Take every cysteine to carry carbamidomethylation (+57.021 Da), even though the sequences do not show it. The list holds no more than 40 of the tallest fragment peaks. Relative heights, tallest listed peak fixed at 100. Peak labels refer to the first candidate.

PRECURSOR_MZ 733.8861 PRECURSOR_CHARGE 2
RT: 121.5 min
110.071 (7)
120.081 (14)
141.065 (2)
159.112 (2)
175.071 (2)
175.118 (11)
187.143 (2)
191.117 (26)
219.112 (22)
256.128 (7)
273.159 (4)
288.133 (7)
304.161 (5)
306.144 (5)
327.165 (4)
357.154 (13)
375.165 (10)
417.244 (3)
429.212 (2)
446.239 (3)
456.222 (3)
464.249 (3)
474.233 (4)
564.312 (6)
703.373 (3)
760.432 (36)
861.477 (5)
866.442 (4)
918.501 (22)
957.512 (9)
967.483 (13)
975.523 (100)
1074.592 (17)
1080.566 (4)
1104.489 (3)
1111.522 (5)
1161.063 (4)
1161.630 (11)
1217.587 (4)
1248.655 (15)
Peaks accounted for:
m/z 175.12: y1 +R
m/z 304.16: y2 +E
m/z 417.24: y3 +I
m/z 564.31: y4 +F
m/z 760.43: y6 +PV
m/z 861.48: y7 +T
m/z 918.50: y8 +G
m/z 975.52: y9 +G
m/z 1074.59: y10 +V
m/z 1161.63: y11 +S
m/z 1248.66: y12 +S
m/z 219.11: b2 +AF
m/z 306.14: b3 +S
m/z 957.51: y9-H2O
m/z 288.13: b3-H2O
m/z 375.17: b4-H2O
m/z 474.23: b5-H2O
m/z 191.12: a2
m/z 175.07: int. SS
m/z 256.13: int. GTP
m/z 120.08: immonium F
ID: AFSSVGGTPVFIER - 0.99
Chemical formula: C67H103N17O20; Precursor error: +0.8 ppm; Bond coverage: 11 of 13; Order taken from the database: A1-F2, P9-V10

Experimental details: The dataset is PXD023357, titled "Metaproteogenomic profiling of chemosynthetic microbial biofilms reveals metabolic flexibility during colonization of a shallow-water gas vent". Conditions of this sample: organism: microbial mat metagenome (Epsilon- and Gammaproteobacteria); material: filamentous microbial biofilm; setting: shallow-water marine gas vent, about 3 m depth; extract: total protein, Laemmli buffer and urea, in-gel trypsin digest; method: label-free nanoLC-MS/MS, C18, Q Exactive HF, data-dependent acquisition. The enzyme used for digestion was trypsin.